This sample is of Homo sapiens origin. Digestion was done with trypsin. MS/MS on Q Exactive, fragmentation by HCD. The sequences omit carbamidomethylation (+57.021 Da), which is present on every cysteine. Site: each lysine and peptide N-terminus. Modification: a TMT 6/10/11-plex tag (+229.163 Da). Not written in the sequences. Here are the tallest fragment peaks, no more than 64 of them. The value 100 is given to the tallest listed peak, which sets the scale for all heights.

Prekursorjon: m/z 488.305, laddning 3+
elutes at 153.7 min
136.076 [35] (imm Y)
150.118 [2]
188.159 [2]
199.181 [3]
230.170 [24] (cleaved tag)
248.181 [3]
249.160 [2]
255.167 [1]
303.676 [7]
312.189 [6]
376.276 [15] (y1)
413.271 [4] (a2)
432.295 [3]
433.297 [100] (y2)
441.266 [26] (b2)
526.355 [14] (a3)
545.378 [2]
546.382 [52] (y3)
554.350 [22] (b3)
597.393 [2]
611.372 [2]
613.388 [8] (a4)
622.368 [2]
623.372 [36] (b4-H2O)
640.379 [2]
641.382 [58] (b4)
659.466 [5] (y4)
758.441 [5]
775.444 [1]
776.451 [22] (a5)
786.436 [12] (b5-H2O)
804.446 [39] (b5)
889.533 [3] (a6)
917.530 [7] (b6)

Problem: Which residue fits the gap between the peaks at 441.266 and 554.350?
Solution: The gap comes to 113.084. The residue that fits is leucine or isoleucine (L/I), residue mass 113.084.

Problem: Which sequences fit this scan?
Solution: PNLSYIIGK (0.99)

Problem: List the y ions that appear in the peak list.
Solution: y1, y2, y3 and y4.

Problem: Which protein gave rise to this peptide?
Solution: Complement C3 (C3, P01024), residues 1616 to 1624.

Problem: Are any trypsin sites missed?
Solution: None were missed.